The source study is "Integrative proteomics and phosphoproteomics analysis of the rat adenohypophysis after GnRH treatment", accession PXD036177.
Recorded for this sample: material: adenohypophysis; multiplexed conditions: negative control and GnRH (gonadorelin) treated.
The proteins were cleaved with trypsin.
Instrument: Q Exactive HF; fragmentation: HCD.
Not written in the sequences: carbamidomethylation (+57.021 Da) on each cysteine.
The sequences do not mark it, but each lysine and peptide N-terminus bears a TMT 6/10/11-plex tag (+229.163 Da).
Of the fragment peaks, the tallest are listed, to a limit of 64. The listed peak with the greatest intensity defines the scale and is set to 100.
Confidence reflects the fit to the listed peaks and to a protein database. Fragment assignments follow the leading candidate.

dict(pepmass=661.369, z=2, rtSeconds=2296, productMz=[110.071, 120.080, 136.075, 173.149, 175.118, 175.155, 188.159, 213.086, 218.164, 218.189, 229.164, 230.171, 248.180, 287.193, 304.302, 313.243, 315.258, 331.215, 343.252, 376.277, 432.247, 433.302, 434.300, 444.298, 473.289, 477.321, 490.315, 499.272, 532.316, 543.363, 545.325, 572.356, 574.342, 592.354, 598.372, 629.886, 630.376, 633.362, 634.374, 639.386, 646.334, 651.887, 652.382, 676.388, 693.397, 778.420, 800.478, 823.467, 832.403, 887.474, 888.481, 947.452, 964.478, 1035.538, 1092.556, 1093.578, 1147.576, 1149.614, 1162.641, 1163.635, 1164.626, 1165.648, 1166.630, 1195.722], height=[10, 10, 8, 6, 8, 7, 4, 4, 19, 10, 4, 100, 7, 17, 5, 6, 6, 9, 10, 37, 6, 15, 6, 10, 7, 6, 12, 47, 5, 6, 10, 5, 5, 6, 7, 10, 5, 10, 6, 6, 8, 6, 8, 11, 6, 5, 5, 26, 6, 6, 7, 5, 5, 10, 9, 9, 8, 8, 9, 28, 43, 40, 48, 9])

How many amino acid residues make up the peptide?
7 amino acid residues.

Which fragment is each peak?
y1 376.28, y2 490.32, y3 676.39, y4 823.47, y6 1035.54, b1 287.19, b3 499.27, b4 646.33, b5 832.40, y2-NH3 473.29, immonium F 120.08, intact tag 230.17

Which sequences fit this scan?
GPDFWNK - very strong, 99%

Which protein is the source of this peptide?
Ufm1-specific protease 2 (Ufsp2, Q5XIB4), residues 440 to 446.

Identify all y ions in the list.
y1, y2, y3, y4 and y6.

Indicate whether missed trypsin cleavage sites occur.
Missed sites: 0.

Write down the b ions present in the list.
b1, b3, b4 and b5.